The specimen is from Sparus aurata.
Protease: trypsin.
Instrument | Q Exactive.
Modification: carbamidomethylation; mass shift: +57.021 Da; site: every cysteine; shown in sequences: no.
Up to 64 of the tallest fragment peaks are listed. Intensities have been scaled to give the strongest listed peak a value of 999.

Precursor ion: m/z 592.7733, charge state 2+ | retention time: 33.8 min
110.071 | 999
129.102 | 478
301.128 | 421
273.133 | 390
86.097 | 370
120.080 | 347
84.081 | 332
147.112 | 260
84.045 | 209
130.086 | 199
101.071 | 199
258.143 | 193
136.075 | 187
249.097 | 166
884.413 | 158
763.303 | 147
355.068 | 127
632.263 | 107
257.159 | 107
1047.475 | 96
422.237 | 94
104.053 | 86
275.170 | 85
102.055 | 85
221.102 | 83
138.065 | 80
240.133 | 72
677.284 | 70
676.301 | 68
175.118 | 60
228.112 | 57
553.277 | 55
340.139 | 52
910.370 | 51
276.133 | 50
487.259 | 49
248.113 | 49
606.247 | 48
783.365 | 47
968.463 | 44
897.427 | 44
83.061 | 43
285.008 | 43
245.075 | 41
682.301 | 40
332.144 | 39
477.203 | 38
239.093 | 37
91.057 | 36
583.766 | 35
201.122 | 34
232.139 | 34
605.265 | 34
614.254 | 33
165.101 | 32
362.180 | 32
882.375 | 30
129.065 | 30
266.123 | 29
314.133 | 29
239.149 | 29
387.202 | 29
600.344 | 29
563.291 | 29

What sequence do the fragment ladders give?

The neutral mass of the precursor (m/z 592.7733, 2+) is 1183.532 Da.

The y ladder begins at 19.018 (water plus a proton) and is read from the C-terminus:
y1 147.112: +128.094 = K
y2 275.170: +128.058 = Q
y3 422.237: +147.067 = F
y4 553.277: +131.040 = M
y6 783.365: +230.088 = a gap, perhaps E + T
y7 884.413: +101.048 = T
y8 1047.475: +163.062 = Y
Remaining mass between the last y ion and MH+: 137.06 = H

With a proton (1.007) as the starting point, the b ladder from the N-terminus reads:
b2 301.128: +300.121 = a gap, perhaps H + Y, or N + W
b(n) 632.263: +331.135 = an unassigned stretch
b(n) 763.303: +131.040 = M
b(n) 910.370: +147.067 = F
Last b ion to MH+ minus water: 256.16 = a gap, perhaps K + Q

Sequence with mass gaps: HYT[gap 230.088]MFQK.

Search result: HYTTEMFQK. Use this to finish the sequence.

TE accounts for the 230.088 gap (calc. 230.090).
Its calculated mass is 1183.533 Da, and the precursor gives 1183.532.

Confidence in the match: very high, 99%
Annotated peaks: 84.045 (immonium E-H2O), 84.081 (immonium K-NH3), 101.071 (immonium Q), 102.055 (immonium E), 104.053 (immonium M), 110.071 (immonium H), 120.080 (immonium F), 129.102 (y1-H2O), 130.086 (y1-NH3), 136.075 (immonium Y), 147.112 (y1), 257.159 (y2-H2O), 258.143 (y2-NH3), 273.133 (a2), 275.170 (y2), 276.133 (internal-FQ), 301.128 (b2), 314.133 (internal-TTE-H2O), 332.144 (internal-TTE), 422.237 (y3), 553.277 (y4), 583.766 (precursor-H2O²⁺), 614.254 (b5-H2O), 632.263 (b5), 763.303 (b6), 783.365 (y6), 882.375 (a7), 884.413 (y7), 910.370 (b7), 1047.475 (y8)